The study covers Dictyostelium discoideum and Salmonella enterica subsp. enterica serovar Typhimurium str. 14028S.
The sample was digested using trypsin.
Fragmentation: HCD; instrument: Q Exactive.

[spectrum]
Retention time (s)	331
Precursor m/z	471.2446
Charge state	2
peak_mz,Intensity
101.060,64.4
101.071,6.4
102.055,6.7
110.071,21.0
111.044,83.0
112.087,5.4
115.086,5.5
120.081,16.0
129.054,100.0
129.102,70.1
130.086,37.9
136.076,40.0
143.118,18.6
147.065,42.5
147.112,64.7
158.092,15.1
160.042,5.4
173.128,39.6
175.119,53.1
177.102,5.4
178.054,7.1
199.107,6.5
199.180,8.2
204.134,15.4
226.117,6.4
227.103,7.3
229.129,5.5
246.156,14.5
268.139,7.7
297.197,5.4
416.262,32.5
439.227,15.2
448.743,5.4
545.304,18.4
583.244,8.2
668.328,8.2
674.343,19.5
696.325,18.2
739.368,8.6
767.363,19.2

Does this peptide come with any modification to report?
Yes. Mods: cyclisation to pyroglutamate on the N-terminus.

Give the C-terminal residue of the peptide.
Arginine, symbol R.

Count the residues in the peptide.
The peptide is 8 residues long.

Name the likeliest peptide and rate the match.
1) (pyro)-QREEGLAR (firm)

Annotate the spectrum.
175.119 y(1); 416.262 y(4); 674.343 y(6); 767.363 b(7); 545.304 y(5); 696.325 b(6); 158.092 y(1)-NH3; 246.156 y(2); 739.368 a(7); 583.244 b(5); 268.139 b(2); 102.055 Imm-E; 101.071 Imm-Q; 229.129 y(2)-NH3; 112.087 Imm-R-NH3